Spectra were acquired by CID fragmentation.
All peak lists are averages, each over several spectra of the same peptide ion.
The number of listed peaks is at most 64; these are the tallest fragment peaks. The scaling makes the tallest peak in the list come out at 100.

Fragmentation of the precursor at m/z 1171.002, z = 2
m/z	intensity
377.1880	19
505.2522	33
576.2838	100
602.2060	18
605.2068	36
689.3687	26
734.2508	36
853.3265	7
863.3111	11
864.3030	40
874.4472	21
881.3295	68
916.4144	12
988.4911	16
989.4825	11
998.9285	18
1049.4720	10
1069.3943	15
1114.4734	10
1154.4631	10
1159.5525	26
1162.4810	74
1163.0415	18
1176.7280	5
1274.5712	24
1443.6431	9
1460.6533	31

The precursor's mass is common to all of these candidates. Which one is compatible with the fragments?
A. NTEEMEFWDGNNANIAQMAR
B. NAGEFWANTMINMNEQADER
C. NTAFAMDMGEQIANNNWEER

Option A: NTEEMEFWDGNNANIAQMAR.

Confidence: high
Annotation: {"377.1880": "y3", "505.2522": "y4", "576.2838": "y5", "605.2068": "b5", "689.3687": "y6", "734.2508": "b6", "853.3265": "a7", "863.3111": "b7-H2O", "864.3030": "b7-NH3", "874.4472": "y8", "881.3295": "b7", "988.4911": "y9", "989.4825": "y9 isotope", "998.9285": "y17++", "1159.5525": "y11", "1162.4810": "prec-NH3++", "1274.5712": "y12", "1443.6431": "y13-NH3", "1460.6533": "y13"}